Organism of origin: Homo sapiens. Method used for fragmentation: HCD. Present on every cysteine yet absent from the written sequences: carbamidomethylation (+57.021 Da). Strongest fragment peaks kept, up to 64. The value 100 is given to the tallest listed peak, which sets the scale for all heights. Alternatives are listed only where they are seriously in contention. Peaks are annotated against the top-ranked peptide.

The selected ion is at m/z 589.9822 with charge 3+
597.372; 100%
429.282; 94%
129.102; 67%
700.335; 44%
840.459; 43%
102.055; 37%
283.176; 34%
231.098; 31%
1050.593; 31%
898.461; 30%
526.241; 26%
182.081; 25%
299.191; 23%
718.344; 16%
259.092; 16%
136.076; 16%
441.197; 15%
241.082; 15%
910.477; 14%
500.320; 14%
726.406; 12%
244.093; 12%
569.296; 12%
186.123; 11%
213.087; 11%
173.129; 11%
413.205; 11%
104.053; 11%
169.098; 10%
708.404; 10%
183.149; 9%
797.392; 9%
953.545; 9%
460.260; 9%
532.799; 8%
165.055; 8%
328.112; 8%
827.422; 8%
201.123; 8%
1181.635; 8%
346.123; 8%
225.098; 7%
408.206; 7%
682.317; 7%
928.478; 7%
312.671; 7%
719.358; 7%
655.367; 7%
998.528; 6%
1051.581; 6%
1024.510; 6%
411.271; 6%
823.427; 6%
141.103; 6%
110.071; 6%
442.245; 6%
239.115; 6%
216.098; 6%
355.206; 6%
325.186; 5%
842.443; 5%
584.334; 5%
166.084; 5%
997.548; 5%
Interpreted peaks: y_4 (429.28); y_5 (500.32); y_6 (597.37); y_6 2+ (299.19); y_7 (726.41); y_8 (840.46); y_9 (953.55); y_10 (1050.59); y_11 (1181.64); y_12 2+ (655.37); b_2 (259.09); b_3 (346.12); b_6 (718.34); b_7 2+ (408.21); b_8 (928.48); y_1-H2O (129.10); y_4-H2O (411.27); y_7-H2O (708.40); y_8-NH3 (823.43); b_2-H2O (241.08); b_3-H2O (328.11); b_4-H2O (441.20); b_5-H2O (569.30); b_6-H2O (700.34); b_7-H2O (797.39); b_8-H2O (910.48); b_9-H2O (1024.51); a_1 (102.06); a_2 (231.10); internal PA-CO (141.10); internal PA (169.10); internal SI-CO (173.13); internal GK (186.12); internal SI (201.12); internal NE-CO (216.10); internal NE (244.09); internal PGK (283.18); internal PIN (325.19); internal SIKM (460.26); Imm-M (104.05)
Hits:
* EESIKMPINEPAPGKK - very high
Modified residues: none
Chemical formula: C77H130N20O25S
Theoretical neutral mass: 1766.9237 Da
Share of listed intensity explained: 77%
Protein: 4-hydroxyphenylpyruvate dioxygenase (HPD, P32754)
Position in protein: 233-248
Taxon: Homo sapiens